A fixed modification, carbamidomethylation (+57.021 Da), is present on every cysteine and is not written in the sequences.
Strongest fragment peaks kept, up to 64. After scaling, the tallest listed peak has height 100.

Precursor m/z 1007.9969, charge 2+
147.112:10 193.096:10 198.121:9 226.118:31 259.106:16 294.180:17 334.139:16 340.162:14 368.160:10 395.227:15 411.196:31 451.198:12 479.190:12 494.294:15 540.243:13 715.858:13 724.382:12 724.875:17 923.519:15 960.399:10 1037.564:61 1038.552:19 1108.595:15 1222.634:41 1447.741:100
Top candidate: EFGYAPQNAGGSGATIVTFK
Reliability: very high
Also possible: none in contention
Modifications: none
Calculated monoisotopic mass: 2013.9796 Da
Error: -0.2 ppm
Share of listed intensity explained: 85%
Bond coverage: 10 of 19
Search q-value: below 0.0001
Source protein: Endonuclease MutS2 (mutS2, Q8DSD1)
Observed mass: 2013.979 Da
Fragment assignments: 1447.741 y15; 1037.564 y11; 1222.634 y13; 411.196 internal APQN; 226.118 internal PQ; 294.180 y2; 259.106 b2-H2O; 334.139 b3; 395.227 y3; 923.519 y9; 1108.595 y12; 494.294 y4; 340.162 internal PQN; 715.858 y15-NH3++; 724.382 y15++; 479.190 b4-H2O; 147.112 y1; 368.160 internal FGY; 198.121 internal PQ-CO

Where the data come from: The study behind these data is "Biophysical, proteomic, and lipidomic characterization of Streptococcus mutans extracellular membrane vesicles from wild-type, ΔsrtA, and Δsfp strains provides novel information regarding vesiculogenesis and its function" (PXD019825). Biological source: Streptococcus mutans serotype C. Sample details: material: cytoplasmic membrane; medium: Terleckyj defined medium; genotype: sfp deletion. The protease used was trypsin. Mass spectrometer used: Q Exactive HF.